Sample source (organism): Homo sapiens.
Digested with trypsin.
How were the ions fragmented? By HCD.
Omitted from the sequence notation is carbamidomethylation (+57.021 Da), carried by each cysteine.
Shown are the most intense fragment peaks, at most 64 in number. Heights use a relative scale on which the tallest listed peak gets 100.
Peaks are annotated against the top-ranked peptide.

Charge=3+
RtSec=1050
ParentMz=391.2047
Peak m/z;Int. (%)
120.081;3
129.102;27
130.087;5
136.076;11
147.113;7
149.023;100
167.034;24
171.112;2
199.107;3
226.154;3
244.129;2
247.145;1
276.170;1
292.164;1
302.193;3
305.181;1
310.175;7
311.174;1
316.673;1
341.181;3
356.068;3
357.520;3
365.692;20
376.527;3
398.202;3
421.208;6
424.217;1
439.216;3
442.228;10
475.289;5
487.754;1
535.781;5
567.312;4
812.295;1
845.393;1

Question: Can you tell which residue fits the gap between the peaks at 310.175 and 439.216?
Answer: For a gap of 129.041, the match is glutamate (E), with residue mass 129.043.

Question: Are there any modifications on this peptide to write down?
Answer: None.

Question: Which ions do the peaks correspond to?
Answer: 129.102 y1-H2O | 365.692 y5²⁺ | 136.076 immonium Y | 442.228 b4 | 147.113 y1 | 310.175 y2 | 421.208 y3-H2O | 130.087 y1-NH3 | 535.781 y8²⁺ | 567.312 y4 | 439.216 y3 | 357.520 y8³⁺ | 341.181 int. PKD | 199.107 b2 | 171.112 a2 | 424.217 b4-H2O | 845.393 y6 | 292.164 y2-H2O

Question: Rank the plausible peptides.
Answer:
- TPKDYKEYK - 0.99